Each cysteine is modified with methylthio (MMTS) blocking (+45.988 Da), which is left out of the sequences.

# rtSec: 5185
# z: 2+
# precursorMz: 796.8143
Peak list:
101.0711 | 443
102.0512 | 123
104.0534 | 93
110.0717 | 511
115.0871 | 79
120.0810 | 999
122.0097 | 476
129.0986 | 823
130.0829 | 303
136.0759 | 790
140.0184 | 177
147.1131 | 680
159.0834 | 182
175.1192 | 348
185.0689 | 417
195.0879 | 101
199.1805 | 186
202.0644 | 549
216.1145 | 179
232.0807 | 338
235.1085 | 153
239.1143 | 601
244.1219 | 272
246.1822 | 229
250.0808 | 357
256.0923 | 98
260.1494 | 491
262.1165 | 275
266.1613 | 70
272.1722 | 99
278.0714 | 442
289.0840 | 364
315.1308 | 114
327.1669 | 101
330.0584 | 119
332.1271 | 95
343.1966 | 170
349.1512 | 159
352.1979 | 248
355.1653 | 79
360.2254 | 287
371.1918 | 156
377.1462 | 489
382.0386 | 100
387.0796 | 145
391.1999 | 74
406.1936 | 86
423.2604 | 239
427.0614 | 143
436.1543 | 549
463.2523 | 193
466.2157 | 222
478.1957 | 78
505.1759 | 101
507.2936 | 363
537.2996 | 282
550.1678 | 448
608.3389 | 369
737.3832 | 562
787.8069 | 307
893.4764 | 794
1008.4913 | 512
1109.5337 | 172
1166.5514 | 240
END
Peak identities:
- y_1, 147.11
- y_3, 423.26
- y_4, 537.30
- y_5, 608.34
- y_6, 737.38
- y_8, 893.48
- y_9, 1008.49
- y_10, 1109.53
- y_11, 1166.55
- b_3, 427.06
- a_1, 101.07
- precursor-H2O++, 787.81
- EAN internal, 315.13
- ANY internal, 349.15
- NYI internal, 391.20
- EANY internal, 478.20
- imm Y, 136.08
Sequences that fit:
1. QCCGTDGVEANYIK (99%)
PTMs: only the fixed ones | Formula: C63H101N17O23S4 | Precursor error: +0.1 ppm | Explained intensity: 31% | Cleavages seen: 9 of 13 | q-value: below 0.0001 | Source protein: Splicing factor 3B subunit 1 (SF3B1, E1C2C3) | Organism: Gallus gallus | Neutral mass: 1591.614 Da

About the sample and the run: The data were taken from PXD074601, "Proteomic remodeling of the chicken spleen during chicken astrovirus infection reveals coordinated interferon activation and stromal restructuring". Source organism: Gallus gallus. Conditions of this sample: strain: specific-pathogen-free White Leghorn; material: spleen; time: 4 days post-infection. Digestion protease: trypsin. Instrument used: Q Exactive.